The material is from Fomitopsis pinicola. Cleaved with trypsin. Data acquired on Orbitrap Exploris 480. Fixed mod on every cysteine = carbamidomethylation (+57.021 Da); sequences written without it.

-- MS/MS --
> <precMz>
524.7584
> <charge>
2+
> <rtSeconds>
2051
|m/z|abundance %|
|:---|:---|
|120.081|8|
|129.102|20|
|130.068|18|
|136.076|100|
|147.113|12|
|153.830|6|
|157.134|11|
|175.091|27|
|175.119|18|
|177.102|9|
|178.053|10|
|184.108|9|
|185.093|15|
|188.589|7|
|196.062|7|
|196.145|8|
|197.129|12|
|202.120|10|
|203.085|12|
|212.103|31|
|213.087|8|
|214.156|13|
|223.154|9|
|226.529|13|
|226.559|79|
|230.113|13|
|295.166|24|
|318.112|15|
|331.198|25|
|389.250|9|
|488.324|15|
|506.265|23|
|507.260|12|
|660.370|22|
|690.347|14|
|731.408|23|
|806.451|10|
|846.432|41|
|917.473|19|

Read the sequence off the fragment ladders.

The precursor sits at m/z 524.7584 with charge 2+, so the neutral mass is 1047.502 Da.

y series, C-terminal residue first, counted from water plus a proton (19.018):
y1 175.119: +156.101 = R
y3 389.250: +214.131 = a gap that fits L/I + T (order open)
y4 488.324: +99.074 = V
y6 660.370: +172.046 = a gap that fits D + G (order open)
y7 731.408: +71.038 = A
y8 846.432: +115.024 = D
y9 917.473: +71.041 = A
How far from the last y ion to MH+? 131.04 = M

b series from the N-terminal end, starting value H+ (1.007):
b2 203.085: +202.078 = a gap that fits A + M, or D + S, or T + T (order open)
b3 318.112: +115.027 = D

From these steps alone: MADA[172.046]V[214.131]R.

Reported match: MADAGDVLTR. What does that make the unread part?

The gap of 172.046 is GD, calculated 172.048.
The gap of 214.131 is LT, calculated 214.132.
The peptide's calculated mass is 1047.502 Da.

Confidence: 99%
Annotation:
- a(2), 175.09
- y(1), 175.12
- b(2), 203.09
- b(3), 318.11
- y(3), 389.25
- y(4), 488.32
- y(6), 660.37
- y(7), 731.41
- y(8), 846.43
- y(9), 917.47